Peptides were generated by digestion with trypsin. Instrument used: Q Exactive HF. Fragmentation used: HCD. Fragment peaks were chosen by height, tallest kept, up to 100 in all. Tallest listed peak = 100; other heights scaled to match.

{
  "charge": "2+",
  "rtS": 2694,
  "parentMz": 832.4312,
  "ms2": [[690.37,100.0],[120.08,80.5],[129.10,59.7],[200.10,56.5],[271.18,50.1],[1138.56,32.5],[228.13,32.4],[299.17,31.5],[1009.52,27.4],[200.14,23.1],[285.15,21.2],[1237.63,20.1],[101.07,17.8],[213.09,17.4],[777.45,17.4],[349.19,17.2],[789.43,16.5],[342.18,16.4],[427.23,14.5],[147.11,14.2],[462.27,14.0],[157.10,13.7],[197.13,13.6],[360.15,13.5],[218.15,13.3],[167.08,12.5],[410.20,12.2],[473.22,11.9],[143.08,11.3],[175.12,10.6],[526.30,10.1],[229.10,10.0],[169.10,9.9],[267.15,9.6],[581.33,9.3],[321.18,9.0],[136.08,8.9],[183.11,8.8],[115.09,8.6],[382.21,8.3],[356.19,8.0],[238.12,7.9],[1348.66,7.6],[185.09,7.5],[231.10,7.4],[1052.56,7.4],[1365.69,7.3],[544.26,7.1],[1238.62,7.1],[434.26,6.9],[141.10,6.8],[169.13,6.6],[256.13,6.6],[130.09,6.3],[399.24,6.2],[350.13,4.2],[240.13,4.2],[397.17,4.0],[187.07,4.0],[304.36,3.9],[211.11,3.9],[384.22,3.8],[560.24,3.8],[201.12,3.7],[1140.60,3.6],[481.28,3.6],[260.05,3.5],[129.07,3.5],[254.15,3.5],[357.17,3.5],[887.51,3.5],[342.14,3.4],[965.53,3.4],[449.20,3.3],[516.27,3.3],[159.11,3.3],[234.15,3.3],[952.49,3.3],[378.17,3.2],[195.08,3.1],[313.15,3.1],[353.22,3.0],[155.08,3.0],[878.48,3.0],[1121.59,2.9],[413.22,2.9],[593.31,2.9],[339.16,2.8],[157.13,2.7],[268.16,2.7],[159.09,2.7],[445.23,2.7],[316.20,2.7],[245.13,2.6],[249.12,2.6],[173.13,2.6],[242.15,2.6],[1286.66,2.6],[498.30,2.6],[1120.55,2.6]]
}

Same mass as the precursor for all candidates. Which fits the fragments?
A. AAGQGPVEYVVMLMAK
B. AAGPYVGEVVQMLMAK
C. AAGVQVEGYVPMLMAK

Answer: C

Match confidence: 99%
Fragment annotation: 101.07 is imm. Q | 115.09 is a2 | 129.10 is y1-H2O | 130.09 is y1-NH3 | 136.08 is imm. Y | 143.08 is b2 | 147.11 is y1 | 200.10 is b3 | 200.14 is y2-H2O | 201.12 is y2-NH3 | 218.15 is y2 | 228.13 is int AGV | 271.18 is a4 | 285.15 is int GVQ | 299.17 is b4 | 342.18 is int PML | 349.19 is y3 | 350.13 is int EGY | 356.19 is int AGVQ | 357.17 is int QVE | 384.22 is int GVQV | 399.24 is a5 | 410.20 is b5-NH3 | 427.23 is b5 | 449.20 is int VEGY | 462.27 is y4 | 473.22 is int PMLM | 498.30 is a6 | 526.30 is b6 | 544.26 is int PMLMA | 593.31 is y5 | 690.37 is y6 | 789.43 is y7 | 952.49 is y8 | 1009.52 is y9 | 1120.55 is y10-H2O | 1138.56 is y10 | 1237.63 is y11 | 1348.66 is y12-NH3 | 1365.69 is y12